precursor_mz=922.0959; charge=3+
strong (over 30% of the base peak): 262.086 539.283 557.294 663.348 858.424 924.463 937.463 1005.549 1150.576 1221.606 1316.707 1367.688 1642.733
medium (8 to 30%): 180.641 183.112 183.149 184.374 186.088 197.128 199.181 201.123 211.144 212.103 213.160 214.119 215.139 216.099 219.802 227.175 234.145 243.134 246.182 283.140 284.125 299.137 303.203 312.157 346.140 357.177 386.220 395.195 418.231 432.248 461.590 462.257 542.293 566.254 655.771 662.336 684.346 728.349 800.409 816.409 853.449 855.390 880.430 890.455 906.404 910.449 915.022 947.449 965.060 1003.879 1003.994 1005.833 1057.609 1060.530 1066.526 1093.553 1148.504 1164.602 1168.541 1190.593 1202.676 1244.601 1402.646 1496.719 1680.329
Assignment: EILENEYQELTSFDEYVAELDSK
Match confidence: good, 90%
Competing matches: nothing close
Modifications: none | Chemical formula: C122H182N26O47 | Theoretical neutral mass: 2763.2651 Da | Mass error: +0.3 ppm | Share of listed intensity explained: 12% | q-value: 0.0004
Ions assigned: a2 215.14, y2 234.15, b2 243.13, y4 462.26, y6 662.34, b6 728.35, y8 924.46, b9 1148.50, y10 1168.54, y12 1402.65

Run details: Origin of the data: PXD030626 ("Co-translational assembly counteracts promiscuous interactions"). Taxonomy: Saccharomyces cerevisiae. Sample details: material: affinity pull-down eluate. The protein sample was treated with trypsin for digestion. The spectra were recorded on Orbitrap Fusion Lumos. These are deconvoluted peaks, so an ion of higher charge, the precursor included, can appear at its 1+ m/z.